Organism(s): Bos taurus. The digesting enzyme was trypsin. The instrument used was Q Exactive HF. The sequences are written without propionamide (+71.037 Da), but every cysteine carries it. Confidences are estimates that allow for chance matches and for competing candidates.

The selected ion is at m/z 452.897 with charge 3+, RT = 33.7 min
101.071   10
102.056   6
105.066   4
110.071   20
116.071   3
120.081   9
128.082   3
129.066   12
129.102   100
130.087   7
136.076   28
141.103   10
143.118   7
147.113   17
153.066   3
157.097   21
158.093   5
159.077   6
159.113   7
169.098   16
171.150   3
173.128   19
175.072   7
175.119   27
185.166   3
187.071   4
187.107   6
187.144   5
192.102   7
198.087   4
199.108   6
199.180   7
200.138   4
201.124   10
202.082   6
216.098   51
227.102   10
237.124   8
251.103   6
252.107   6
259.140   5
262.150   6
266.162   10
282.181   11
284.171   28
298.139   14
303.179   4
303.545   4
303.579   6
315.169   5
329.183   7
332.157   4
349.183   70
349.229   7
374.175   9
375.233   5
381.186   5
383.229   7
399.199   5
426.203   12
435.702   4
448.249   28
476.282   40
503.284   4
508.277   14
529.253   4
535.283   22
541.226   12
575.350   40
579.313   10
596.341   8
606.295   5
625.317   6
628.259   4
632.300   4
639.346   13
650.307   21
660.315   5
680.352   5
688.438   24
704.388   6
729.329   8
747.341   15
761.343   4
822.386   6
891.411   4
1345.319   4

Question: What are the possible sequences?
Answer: {"APIPEAQDSVSSR": "99%"}

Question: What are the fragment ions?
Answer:
101.071	Imm-Q
102.056	Imm-E
141.103	a2
158.093	y1-NH3
169.098	b2
175.119	y1
259.140	y5-H2O++
262.150	y2
282.181	b3
298.139	internal-PEA
332.157	y3-NH3
349.183	y3
448.249	y4
508.277	b5
529.253	y10-H2O++
535.283	y5
541.226	internal-PEAQD
579.313	b6
628.259	internal-PEAQDS
632.300	y6-H2O
650.307	y6
761.343	y7-NH3
891.411	b9-H2O

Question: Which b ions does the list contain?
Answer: b2, b3, b5 and b6.